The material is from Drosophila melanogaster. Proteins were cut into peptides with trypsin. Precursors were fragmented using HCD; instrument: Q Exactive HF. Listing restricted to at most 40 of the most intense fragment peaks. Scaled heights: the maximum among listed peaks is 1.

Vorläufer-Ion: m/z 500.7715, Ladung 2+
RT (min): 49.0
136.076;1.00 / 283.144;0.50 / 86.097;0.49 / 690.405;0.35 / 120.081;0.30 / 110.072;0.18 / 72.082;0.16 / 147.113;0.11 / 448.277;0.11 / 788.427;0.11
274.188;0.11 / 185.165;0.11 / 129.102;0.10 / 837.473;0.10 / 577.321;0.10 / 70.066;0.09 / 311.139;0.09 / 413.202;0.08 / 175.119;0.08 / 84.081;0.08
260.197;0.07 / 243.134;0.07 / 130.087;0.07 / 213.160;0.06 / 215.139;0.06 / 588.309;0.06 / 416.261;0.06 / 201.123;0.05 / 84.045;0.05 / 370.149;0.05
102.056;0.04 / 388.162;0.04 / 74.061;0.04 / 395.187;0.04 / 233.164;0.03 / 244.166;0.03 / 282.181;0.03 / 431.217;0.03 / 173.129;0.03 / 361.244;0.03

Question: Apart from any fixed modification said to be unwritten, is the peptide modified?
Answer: Modifications to report: none.

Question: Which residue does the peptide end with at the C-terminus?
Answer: Lysine [K].

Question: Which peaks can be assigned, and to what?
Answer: 147.113 [y1], 260.197 [y2], 361.244 [y3], 448.277 [y4], 577.321 [y5], 690.405 [y6], 837.473 [y7], 311.139 [b2], 129.102 [y1-H2O], 130.087 [y1-NH3], 283.144 [a2], 215.139 [int(TI)], 243.134 [int(LE)], 431.217 [int(LEST)], 74.061 [immonium T], 84.045 [immonium E-H2O], 84.081 [immonium K-NH3], 86.097 [immonium L/I], 102.056 [immonium E], 120.081 [immonium F], 136.076 [immonium Y]

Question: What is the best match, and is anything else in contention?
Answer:
* YFLESTIK [99%]

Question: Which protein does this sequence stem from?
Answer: Large ribosomal subunit protein mL66 (mRpS18A, Q8IGA1), residues 147 to 154.

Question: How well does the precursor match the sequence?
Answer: Theoretical m/z 500.7711; mass error +0.7 ppm.

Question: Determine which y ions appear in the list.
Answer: y1, y2, y3, y4, y5, y6 and y7.

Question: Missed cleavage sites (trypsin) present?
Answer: The peptide contains none.